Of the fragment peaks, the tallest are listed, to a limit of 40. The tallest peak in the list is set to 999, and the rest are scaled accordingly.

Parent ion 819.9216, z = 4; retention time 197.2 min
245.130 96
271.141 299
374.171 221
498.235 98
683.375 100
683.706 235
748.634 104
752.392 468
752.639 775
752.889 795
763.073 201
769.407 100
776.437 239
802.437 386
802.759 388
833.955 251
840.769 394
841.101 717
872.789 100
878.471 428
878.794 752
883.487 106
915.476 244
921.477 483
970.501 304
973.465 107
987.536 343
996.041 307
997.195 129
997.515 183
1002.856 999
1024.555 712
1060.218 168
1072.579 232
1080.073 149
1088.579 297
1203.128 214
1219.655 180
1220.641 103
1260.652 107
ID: VGNPFELDTQQGPQVDKEQFERILGYIR
Reliability: 90%
Modifications: none; Formula: C146H226N40O46; Precursor error: -0.1 ppm; Intensity explained: 74%; Bonds covered: 13 of 27; Protein match: Aldehyde dehydrogenase X, mitochondrial (Aldh1b1, Q9CZS1)
Fragment assignments:
245.130 96 int(PF)
271.141 299 b3
374.171 221 int(PFE)
498.235 98 b5-NH3
683.375 100 y17+++
683.706 235 y17+++ isotope
748.634 104 unknown
752.392 468 y25++++
752.639 775 y25++++ isotope
752.889 795 y25++++ 2nd isotope
763.073 201 unknown
769.407 100 unknown
776.437 239 y12++
802.437 386 unknown
802.759 388 unknown
833.955 251 y13++
840.769 394 y21+++
841.101 717 y21+++ isotope
872.789 100 unknown
878.471 428 y22+++
878.794 752 unknown
883.487 106 y14++
915.476 244 unknown
921.477 483 y23+++
970.501 304 y24+++
973.465 107 b9
987.536 343 y16-NH3++
996.041 307 y16++
997.195 129 unknown
997.515 183 unknown
1002.856 999 y25+++
1024.555 712 y17++
1060.218 168 unknown
1072.579 232 unknown
1080.073 149 y18-NH3++
1088.579 297 y18++
1203.128 214 y20++
1219.655 180 unknown
1220.641 103 unknown
1260.652 107 y21++

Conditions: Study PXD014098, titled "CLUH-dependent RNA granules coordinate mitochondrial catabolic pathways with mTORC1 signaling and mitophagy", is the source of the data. Species sampled: Mus musculus. Conditions of this sample: material: primary hepatocytes; genotype: liver-specific Cluh knockout. Enzymatic digestion was performed using trypsin. Fragmentation by HCD; spectra measured on Q Exactive.